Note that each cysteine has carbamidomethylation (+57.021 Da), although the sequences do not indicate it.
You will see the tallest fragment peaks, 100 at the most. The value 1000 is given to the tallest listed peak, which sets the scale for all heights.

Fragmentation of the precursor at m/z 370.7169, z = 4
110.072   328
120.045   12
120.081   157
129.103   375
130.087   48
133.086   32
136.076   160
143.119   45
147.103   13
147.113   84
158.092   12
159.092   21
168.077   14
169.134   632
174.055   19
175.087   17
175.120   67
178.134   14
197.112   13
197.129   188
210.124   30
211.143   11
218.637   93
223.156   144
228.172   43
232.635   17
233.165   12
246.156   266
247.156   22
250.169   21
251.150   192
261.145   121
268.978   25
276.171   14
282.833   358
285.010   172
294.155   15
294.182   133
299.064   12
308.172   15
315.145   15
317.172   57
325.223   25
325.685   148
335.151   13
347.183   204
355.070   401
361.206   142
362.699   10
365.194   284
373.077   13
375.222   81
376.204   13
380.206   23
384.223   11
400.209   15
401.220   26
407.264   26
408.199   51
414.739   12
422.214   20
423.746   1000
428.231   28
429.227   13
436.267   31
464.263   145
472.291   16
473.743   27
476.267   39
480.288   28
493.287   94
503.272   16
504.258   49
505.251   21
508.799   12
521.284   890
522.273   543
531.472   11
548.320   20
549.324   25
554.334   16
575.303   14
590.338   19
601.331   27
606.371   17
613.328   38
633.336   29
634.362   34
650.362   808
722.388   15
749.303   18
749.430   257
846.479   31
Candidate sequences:
#1 HINVGIPVKFEAR (99%)
Chemical formula: C68H110N20O17; Monoisotopic mass: 1478.8358 Da
Peak annotations:
423.746: y7²⁺
521.284: b5
650.362: y5
169.134: int(PV-CO)
522.273: y4
282.833: y7³⁺
110.072: imm. H
365.194: b3
246.156: y2
749.430: y6
347.183: b3-H2O
251.150: b2
197.129: int(PV)
120.081: imm. F
325.685: y5²⁺
464.263: b4
223.156: a2
261.145: b5²⁺
493.287: a5
375.222: y6²⁺
175.120: y1
317.172: y5-NH3²⁺
504.258: b5-NH3
228.172: int(VK)
634.362: b6
436.267: a4
846.479: y7
633.336: y5-NH3
480.288: y8²⁺
601.331: int(PVKFE)
325.223: int(PVK)
549.324: y10-H2O²⁺
232.635: b4²⁺
606.371: a6
472.291: int(PVKF)
503.272: b5-H2O
276.171: int(KF)
508.799: y9²⁺
414.739: y7-H2O²⁺
158.092: y1-NH3
211.143: int(IP)
384.223: int(INVG)

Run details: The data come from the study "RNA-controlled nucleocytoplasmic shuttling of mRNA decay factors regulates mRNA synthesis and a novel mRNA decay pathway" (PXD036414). Sample species: Saccharomyces cerevisiae. Experimental condition: treatment: anti-FLAG pull-down (bait Xrn1-FLAG); extract: SDS-PAGE in-gel tryptic digest. Digestion protease: trypsin. The peptide ions were fragmented by HCD; the mass spectrometer was Q Exactive.